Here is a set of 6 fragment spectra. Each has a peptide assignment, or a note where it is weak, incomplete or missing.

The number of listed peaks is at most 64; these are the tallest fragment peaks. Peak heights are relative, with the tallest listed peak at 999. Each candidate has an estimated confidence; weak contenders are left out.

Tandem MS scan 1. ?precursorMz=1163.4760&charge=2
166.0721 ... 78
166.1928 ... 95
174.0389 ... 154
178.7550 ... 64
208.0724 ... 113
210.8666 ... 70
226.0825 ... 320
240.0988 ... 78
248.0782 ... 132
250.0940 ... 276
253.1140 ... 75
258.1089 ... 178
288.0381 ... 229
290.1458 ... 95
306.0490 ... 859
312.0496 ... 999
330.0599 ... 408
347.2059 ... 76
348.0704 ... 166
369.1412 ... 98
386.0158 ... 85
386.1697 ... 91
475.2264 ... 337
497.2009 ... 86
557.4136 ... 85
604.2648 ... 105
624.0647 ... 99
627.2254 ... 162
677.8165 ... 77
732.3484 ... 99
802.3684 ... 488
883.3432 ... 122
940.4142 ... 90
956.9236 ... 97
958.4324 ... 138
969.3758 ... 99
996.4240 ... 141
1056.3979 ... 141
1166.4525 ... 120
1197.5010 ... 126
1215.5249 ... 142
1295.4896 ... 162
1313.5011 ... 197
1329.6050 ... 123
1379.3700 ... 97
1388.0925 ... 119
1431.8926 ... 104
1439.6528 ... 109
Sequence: no reliable match
Measured neutral mass: 2324.937 Da

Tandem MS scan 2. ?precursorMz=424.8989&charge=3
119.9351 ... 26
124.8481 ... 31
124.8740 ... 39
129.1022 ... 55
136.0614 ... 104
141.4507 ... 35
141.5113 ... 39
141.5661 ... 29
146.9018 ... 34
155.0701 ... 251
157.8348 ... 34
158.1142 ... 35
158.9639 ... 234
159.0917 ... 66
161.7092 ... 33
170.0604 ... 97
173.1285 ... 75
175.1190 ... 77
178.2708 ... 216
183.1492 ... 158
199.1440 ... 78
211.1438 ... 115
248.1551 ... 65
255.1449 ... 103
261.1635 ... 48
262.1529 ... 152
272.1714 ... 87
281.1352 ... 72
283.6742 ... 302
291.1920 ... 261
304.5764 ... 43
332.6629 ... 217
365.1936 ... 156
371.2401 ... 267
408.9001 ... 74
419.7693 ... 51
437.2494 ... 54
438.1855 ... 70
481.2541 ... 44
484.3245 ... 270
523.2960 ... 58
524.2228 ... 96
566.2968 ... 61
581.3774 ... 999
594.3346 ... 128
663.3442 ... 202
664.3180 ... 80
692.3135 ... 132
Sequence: SLRS[+79.9663]PAPIVPR
Confidence: probable
Could also be: S[+79.9663]LRSPAPIVPR, unlikely
The fragments leave the site open.
Measured neutral mass: 1271.675 Da
Peak identities, assuming the first: a2 (173.1285); y1 (175.1190); int. PI-CO (183.1492); int. PI (211.1438); y2-NH3 (255.1449); b5-H3PO4++ (262.1529); y2 (272.1714); y5++ (291.1920); y3 (371.2401); y4 (484.3245); b5-H3PO4 (523.2960); b4 (524.2228); y5 (581.3774); b6-H3PO4 (594.3346); a6 (664.3180); b6 (692.3135)

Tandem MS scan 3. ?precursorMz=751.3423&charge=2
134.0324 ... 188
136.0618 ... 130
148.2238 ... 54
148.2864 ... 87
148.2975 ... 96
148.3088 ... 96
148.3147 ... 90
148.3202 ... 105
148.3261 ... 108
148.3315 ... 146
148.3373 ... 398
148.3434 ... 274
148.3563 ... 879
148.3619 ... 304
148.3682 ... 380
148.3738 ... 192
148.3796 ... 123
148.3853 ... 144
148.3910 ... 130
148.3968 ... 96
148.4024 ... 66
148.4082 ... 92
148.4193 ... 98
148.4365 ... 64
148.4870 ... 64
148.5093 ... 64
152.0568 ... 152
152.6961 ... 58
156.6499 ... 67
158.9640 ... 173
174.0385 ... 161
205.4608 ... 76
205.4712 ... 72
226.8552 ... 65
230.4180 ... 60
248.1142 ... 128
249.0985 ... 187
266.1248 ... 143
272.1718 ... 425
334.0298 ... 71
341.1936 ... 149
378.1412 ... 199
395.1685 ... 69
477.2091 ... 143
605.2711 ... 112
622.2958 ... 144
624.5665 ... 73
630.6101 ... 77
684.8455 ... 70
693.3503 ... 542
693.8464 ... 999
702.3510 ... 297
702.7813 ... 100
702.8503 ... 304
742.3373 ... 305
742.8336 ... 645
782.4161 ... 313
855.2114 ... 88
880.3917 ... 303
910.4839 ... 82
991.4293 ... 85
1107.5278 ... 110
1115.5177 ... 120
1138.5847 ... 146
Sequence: QHEVQPESKS[+79.9663]PR
Confidence: probable
Measured neutral mass: 1500.670 Da
Peak identities: b2-H2O (248.1142); b2-NH3 (249.0985); b2 (266.1248); y2 (272.1718); y3-H3PO4 (341.1936); b3-NH3 (378.1412); b3 (395.1685); b4-NH3 (477.2091); b5-NH3 (605.2711); b5 (622.2958); prec-H3PO4++ (702.3510); prec-H3PO4++ iso1 (702.8503); prec-H2O++ (742.3373); prec-NH3++ (742.8336); y7-H3PO4 (782.4161); y7 (880.3917); y8-H3PO4 (910.4839); y8-NH3 (991.4293); y9 (1107.5278); y10-H3PO4 (1138.5847)

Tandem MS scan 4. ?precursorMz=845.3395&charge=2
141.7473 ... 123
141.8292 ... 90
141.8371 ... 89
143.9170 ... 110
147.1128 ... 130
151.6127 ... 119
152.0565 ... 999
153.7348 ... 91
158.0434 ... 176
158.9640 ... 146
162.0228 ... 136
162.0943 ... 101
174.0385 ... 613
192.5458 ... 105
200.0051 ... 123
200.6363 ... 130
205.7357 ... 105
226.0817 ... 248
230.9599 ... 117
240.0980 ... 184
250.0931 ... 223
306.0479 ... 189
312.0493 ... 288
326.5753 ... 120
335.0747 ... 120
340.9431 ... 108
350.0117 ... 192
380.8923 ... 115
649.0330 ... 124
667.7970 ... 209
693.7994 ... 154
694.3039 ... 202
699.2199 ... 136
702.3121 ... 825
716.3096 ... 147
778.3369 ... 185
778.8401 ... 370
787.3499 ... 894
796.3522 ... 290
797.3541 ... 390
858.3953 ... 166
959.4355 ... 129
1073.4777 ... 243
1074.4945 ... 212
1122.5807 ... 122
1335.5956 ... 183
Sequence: unidentified
Measured neutral mass: 1688.664 Da

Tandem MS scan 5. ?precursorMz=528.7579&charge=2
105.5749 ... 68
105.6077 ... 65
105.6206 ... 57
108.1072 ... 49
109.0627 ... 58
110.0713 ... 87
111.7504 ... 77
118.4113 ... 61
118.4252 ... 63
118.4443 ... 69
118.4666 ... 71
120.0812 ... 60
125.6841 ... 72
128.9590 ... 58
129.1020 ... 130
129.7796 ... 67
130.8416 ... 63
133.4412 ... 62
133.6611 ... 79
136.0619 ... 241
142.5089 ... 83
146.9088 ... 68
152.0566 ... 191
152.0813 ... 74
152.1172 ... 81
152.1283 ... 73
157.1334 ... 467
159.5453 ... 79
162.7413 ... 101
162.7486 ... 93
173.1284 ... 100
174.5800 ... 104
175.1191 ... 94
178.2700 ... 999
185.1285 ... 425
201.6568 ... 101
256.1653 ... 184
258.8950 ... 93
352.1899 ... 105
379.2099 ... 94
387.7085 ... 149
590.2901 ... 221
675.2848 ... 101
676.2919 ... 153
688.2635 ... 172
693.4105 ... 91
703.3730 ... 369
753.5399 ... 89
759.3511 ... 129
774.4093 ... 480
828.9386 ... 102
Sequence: no confident match
Measured neutral mass: 1055.501 Da

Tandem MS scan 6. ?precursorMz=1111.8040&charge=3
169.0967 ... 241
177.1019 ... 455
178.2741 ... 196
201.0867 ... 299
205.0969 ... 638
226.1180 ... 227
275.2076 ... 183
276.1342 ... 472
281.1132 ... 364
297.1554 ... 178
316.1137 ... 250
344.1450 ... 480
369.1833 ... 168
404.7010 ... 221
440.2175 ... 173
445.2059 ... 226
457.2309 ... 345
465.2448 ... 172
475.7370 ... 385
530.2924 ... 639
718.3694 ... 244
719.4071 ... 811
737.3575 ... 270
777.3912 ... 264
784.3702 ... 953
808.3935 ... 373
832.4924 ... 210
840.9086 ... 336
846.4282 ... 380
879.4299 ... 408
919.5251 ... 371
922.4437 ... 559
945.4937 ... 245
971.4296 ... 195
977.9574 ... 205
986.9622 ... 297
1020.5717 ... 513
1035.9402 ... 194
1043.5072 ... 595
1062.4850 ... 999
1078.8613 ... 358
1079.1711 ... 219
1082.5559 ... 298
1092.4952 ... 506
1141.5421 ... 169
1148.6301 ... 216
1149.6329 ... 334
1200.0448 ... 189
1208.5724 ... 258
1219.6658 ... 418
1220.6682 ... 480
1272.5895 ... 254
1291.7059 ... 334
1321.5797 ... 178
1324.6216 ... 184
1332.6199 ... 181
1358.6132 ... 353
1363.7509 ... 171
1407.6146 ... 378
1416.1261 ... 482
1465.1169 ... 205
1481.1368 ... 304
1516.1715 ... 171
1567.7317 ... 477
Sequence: GFAEDGDEDDVLEYIGS[+79.9663]ETEHVQSTPAGGTK
Confidence: likely
Could also be: GFAEDGDEDDVLEYIGSET[+79.9663]EHVQSTPAGGTK, unlikely
The fragments leave the site open.
Measured neutral mass: 3332.390 Da
Peak identities, assuming the first: int. PA (169.0967); a2 (177.1019); int. AE (201.0867); b2 (205.0969); int. PAG (226.1180); b3 (276.1342); int. AED (316.1137); int. DVLE (457.2309); y6 (530.2924); y8 (718.3694); y16-H3PO4++ (784.3702); y17-H3PO4++ (840.9086); y9 (846.4282); y18-H3PO4++ (922.4437); y10 (945.4937); y18++ (971.4296); y19-H3PO4++ (986.9622); y19++ (1035.9402); y20-H3PO4++ (1043.5072); y11 (1082.5559); y20++ (1092.4952); y24-H3PO4++ (1272.5895); y24++ (1321.5797); y26-H3PO4++ (1358.6132); y26++ (1407.6146); y27-H3PO4++ (1416.1261); y27++ (1465.1169); y29-H3PO4++ (1516.1715); y16-H3PO4 (1567.7317)

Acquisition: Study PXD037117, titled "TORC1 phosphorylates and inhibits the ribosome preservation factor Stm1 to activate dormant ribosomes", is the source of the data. Species listed for the study: Saccharomyces cerevisiae and Homo sapiens. The mass spectrometer was Orbitrap Fusion Lumos.